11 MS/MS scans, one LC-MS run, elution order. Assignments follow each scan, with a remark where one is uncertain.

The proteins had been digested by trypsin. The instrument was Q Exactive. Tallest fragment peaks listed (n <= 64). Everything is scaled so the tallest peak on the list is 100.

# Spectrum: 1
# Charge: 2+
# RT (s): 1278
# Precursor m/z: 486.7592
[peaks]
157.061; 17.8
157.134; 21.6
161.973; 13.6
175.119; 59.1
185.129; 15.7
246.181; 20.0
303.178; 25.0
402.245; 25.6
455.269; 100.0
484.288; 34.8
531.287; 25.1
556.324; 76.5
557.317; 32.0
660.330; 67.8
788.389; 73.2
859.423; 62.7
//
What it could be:
  LAQEEVQR	high, 99%
Matched intensity: 56%; Measured neutral mass: 971.504 Da
Fragment annotation: 157.13 is a2, 175.12 is y1, 185.13 is b2, 303.18 is y2, 402.25 is y3, 531.29 is y4, 660.33 is y5, 788.39 is y6, 859.42 is y7

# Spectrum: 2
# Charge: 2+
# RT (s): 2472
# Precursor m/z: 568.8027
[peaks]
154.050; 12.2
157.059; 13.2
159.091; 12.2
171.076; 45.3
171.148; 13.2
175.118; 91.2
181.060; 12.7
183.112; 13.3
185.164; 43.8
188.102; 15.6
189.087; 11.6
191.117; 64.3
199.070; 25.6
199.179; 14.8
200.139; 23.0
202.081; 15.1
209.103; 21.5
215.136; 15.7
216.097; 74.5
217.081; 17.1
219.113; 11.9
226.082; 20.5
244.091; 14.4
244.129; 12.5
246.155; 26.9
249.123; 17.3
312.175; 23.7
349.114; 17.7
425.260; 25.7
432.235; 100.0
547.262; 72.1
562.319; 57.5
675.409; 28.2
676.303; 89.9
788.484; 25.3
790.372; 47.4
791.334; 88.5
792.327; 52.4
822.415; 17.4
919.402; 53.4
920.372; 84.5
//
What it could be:
  NSM[+15.9949]ILHLHR	fairly high, 95%
Matched intensity: 20%; Measured neutral mass: 1135.591 Da
Fragment annotation: 175.12 is y1, 202.08 is b2, 312.18 is y2, 349.11 is b3, 425.26 is y3, 562.32 is y4, 675.41 is y5, 788.48 is y6

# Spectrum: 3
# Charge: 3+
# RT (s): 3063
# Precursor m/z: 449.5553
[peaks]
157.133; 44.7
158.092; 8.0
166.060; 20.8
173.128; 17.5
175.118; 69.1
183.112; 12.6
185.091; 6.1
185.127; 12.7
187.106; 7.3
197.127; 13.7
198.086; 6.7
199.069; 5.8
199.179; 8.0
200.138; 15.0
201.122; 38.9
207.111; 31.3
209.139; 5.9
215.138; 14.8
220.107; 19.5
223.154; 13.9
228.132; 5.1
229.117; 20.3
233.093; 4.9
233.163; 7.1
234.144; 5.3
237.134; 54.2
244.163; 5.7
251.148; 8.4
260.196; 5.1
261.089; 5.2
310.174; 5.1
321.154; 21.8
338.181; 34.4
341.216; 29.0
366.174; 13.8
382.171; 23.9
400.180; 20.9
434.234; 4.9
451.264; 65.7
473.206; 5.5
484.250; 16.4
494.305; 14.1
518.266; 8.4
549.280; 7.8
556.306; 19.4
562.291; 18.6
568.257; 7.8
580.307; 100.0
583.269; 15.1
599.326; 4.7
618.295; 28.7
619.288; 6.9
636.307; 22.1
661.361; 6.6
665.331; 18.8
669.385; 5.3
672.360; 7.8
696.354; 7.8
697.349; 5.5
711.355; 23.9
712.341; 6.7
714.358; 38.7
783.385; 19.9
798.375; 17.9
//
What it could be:
  VHPSQSMELYR	high, 99%
Matched intensity: 43%; Measured neutral mass: 1345.644 Da
Fragment annotation: 158.09 is y1-NH3, 175.12 is y1, 185.09 is PS internal, 209.14 is a2, 233.09 is ME-CO internal, 237.13 is b2, 261.09 is ME internal, 321.15 is y2-NH3, 338.18 is y2, 400.18 is PSQS internal, 434.23 is y3-NH3, 451.26 is y3, 549.28 is b5, 562.29 is y4-H2O, 580.31 is y4, 618.30 is b6-H2O, 636.31 is b6, 798.38 is y6

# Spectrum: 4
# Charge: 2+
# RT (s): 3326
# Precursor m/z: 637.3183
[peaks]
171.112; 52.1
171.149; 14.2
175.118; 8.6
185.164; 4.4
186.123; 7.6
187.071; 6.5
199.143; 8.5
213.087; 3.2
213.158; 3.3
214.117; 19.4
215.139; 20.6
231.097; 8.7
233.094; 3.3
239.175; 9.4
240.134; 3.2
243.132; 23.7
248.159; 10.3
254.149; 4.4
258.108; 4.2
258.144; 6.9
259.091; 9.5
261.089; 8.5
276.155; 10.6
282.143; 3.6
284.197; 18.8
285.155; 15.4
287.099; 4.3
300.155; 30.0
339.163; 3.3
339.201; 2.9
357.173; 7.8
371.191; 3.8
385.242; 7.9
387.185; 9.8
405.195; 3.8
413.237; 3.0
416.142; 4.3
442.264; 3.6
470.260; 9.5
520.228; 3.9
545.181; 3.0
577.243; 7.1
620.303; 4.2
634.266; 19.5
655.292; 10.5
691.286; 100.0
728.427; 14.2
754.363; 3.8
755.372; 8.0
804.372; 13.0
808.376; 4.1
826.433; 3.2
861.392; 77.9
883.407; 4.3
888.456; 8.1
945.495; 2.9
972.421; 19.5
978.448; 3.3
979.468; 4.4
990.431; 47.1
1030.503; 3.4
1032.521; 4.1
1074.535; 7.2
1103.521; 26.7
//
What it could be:
  AVIEGIGGGDEEK	high, 99%
Matched intensity: 74%; Measured neutral mass: 1272.622 Da
Fragment annotation: 171.11 is b2, 185.16 is VI-CO internal, 187.07 is EG internal, 213.16 is VI internal, 215.14 is IE-CO internal, 231.10 is EE-CO internal, 243.13 is IE internal, 258.14 is y2-H2O, 259.09 is EE internal, 276.16 is y2, 282.14 is IEG-H2O internal, 284.20 is b3, 285.16 is GIGG internal, 287.10 is GGGD internal, 300.16 is IEG internal, 357.17 is EGIG internal, 385.24 is a4, 387.19 is y3-H2O, 405.20 is y3, 413.24 is b4, 442.26 is a5, 470.26 is b5, 520.23 is y4, 577.24 is y5, 634.27 is y6, 691.29 is y7, 804.37 is y8, 861.39 is y9, 972.42 is y10-H2O, 990.43 is y10, 1103.52 is y11

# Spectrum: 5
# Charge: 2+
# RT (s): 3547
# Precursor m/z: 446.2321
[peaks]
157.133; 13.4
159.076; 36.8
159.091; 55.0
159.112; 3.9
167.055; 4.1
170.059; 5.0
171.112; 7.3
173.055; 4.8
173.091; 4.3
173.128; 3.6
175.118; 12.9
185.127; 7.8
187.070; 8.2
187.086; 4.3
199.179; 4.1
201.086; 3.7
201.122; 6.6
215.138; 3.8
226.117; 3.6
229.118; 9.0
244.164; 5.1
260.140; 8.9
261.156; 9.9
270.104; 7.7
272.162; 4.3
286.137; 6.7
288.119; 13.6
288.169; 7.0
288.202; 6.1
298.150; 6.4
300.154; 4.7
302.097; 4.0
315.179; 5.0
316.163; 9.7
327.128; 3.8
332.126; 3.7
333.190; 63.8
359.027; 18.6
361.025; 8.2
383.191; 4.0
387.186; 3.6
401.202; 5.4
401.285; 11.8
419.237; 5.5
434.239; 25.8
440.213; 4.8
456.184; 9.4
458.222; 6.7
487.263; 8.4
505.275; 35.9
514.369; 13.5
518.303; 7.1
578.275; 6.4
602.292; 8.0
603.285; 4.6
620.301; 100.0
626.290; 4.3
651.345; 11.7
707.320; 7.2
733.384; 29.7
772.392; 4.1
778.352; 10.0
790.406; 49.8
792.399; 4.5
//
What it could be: unidentified
Measured neutral mass: 890.450 Da

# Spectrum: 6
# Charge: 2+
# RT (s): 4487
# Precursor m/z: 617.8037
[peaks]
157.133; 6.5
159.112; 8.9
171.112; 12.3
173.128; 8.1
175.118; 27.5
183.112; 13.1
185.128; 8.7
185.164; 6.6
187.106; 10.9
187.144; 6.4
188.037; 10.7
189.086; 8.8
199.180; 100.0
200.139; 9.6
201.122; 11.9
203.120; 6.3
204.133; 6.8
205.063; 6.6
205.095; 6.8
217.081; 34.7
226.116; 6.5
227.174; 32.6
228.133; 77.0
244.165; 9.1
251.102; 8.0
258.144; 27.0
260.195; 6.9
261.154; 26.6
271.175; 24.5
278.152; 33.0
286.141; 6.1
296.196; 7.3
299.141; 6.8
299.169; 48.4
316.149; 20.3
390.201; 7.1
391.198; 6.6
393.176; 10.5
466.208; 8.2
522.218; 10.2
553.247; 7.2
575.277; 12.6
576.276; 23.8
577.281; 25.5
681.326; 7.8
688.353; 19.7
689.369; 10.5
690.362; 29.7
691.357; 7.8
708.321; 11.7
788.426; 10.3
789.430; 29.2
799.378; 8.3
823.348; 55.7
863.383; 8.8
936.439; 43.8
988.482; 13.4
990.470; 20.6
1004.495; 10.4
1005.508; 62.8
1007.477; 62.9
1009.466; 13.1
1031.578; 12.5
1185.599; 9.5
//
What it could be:
  AGVAIDSVEDMK	fairly high, 95%
Matched intensity: 34%; Measured neutral mass: 1233.593 Da
Fragment annotation: 200.14 is a3, 228.13 is b3, 271.18 is a4, 278.15 is y2, 299.17 is b4, 316.15 is IDS internal, 393.18 is y3, 522.22 is y4, 708.32 is y6, 823.35 is y7, 936.44 is y8, 1007.48 is y9

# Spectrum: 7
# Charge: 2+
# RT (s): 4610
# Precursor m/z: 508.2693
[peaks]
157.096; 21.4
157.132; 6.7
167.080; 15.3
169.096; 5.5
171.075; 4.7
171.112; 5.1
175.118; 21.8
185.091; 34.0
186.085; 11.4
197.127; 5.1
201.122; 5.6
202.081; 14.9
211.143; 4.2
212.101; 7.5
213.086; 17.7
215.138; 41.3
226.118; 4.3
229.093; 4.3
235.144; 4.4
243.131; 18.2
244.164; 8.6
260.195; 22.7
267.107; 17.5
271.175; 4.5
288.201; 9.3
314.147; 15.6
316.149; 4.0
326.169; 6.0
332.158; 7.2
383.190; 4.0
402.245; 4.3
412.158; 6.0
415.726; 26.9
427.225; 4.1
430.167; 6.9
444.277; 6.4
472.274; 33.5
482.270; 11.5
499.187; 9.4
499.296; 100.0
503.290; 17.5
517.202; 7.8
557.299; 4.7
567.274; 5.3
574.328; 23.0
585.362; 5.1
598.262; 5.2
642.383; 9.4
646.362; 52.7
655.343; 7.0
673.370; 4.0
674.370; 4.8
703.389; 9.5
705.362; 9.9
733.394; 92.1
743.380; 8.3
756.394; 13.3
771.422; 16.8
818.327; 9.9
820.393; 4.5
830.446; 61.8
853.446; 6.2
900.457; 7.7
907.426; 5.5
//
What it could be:
  GGAPSFPNLR	high, 99%
Matched intensity: 53%; Measured neutral mass: 1014.524 Da
Fragment annotation: 157.10 is PS-CO internal, 167.08 is PS-H2O internal, 169.10 is AP internal, 175.12 is y1, 185.09 is PS internal, 186.09 is b3, 212.10 is PN internal, 226.12 is GAP internal, 271.18 is y2-NH3, 288.20 is y2, 314.15 is PSF-H2O internal, 332.16 is PSF internal, 402.25 is y3, 415.73 is y7^2+, 482.27 is y4-NH3, 499.30 is y4, 646.36 is y5, 733.39 is y6, 830.45 is y7

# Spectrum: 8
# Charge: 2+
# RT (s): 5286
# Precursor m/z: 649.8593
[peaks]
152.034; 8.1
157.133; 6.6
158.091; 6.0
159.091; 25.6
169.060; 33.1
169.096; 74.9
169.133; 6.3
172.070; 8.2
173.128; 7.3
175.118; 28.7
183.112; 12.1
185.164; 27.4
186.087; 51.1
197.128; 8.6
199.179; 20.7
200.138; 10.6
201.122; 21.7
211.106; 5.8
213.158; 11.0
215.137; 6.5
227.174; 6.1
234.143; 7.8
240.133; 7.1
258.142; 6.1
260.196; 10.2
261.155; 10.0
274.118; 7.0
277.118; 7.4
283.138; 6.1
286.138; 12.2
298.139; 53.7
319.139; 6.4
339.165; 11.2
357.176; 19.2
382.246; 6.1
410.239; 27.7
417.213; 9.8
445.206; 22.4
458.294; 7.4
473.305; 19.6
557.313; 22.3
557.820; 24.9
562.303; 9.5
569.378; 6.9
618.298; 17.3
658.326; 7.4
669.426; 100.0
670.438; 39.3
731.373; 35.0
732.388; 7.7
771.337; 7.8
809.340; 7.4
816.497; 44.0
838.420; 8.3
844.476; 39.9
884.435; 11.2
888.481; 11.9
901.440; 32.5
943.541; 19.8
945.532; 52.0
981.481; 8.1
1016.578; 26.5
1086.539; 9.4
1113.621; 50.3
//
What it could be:
  GQPAEFPVGGVIK	fairly high, 95%
Matched intensity: 44%; Measured neutral mass: 1297.704 Da
Fragment annotation: 158.09 is a2, 169.06 is b2-NH3, 186.09 is b2, 260.20 is y2, 283.14 is b3, 298.14 is PAE internal, 410.24 is PVGGV internal, 445.21 is PAEF internal, 473.31 is y5, 557.31 is y11^2+, 557.82 is y11^2+ isotope, 669.43 is y7, 816.50 is y8, 945.53 is y9, 1016.58 is y10, 1113.62 is y11

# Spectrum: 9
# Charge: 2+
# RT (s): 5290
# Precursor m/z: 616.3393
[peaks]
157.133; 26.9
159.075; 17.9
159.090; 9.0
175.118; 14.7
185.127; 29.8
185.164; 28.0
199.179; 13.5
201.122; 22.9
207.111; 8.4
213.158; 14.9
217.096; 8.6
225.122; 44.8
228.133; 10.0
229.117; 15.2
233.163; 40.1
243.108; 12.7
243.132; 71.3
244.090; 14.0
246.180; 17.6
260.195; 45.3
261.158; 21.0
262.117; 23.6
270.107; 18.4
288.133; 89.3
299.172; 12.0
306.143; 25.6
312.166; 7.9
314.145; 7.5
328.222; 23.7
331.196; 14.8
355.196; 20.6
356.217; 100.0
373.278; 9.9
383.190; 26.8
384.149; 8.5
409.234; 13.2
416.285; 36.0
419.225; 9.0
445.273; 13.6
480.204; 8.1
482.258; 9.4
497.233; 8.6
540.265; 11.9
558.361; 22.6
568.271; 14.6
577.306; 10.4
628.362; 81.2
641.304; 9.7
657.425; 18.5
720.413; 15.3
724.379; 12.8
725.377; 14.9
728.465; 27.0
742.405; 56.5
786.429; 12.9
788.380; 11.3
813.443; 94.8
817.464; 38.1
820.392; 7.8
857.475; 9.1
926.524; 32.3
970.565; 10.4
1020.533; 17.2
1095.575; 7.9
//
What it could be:
  GTFLANPDGIVK	fairly high, 95%
Matched intensity: 36%; Measured neutral mass: 1230.664 Da
Fragment annotation: 159.08 is b2, 246.18 is y2, 270.11 is PDG internal, 288.13 is b3-H2O, 299.17 is LAN internal, 306.14 is b3, 383.19 is PDGI internal, 384.15 is NPDG internal, 416.29 is y4, 419.23 is b4, 482.26 is PDGIV internal, 628.36 is y6, 725.38 is y7-NH3, 742.41 is y7, 813.44 is y8, 926.52 is y9

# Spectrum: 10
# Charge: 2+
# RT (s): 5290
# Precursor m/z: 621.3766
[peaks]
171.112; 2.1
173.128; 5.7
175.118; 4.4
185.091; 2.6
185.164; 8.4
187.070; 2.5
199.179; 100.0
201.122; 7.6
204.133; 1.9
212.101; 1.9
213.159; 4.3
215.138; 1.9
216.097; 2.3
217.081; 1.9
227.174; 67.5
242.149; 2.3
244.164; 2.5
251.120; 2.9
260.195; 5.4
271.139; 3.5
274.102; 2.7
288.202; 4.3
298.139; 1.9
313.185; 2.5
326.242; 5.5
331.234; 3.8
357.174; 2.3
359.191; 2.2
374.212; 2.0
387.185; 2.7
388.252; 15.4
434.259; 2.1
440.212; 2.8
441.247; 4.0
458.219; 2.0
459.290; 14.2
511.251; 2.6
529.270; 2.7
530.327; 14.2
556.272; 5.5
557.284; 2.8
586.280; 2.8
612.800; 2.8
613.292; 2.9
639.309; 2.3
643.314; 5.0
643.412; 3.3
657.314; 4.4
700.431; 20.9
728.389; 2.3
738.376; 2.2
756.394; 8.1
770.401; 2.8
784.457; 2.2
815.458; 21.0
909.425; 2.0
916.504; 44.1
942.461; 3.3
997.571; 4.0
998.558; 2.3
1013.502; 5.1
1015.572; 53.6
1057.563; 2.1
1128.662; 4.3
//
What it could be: no peptide assigned
Measured neutral mass: 1240.739 Da

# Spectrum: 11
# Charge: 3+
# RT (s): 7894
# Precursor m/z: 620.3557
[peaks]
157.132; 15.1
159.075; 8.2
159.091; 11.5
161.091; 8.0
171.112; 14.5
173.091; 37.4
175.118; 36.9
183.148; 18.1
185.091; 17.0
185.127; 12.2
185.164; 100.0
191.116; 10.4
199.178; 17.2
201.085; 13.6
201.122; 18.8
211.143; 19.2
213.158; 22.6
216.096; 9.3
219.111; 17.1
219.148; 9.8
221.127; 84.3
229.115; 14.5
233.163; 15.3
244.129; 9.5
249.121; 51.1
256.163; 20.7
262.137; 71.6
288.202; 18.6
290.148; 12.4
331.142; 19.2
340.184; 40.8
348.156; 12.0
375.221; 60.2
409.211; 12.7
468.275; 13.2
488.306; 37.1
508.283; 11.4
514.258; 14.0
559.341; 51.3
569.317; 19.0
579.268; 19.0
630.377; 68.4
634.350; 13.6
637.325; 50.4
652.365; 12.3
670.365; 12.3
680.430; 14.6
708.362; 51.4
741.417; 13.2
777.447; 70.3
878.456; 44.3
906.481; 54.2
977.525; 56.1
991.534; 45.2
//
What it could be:
  VIKPLETTAEFAALIDK	high, 99%
Matched intensity: 57%; Measured neutral mass: 1858.045 Da
Fragment annotation: 157.13 is AL-CO internal, 173.09 is TA internal, 185.13 is AL internal, 185.16 is a2, 191.12 is FA-CO internal, 201.09 is AE internal, 201.12 is ID-CO internal, 211.14 is b4-NH3^2+, 213.16 is b2, 219.11 is FA internal, 229.12 is ID internal, 244.13 is y2-H2O, 256.16 is AAL internal, 262.14 is y2, 290.15 is FAA internal, 340.18 is PLE internal, 348.16 is AEF internal, 375.22 is y3, 468.28 is b9-H2O^2+, 488.31 is y4, 559.34 is y5, 630.38 is y6, 680.43 is b6, 777.45 is y7, 906.48 is y8, 977.53 is y9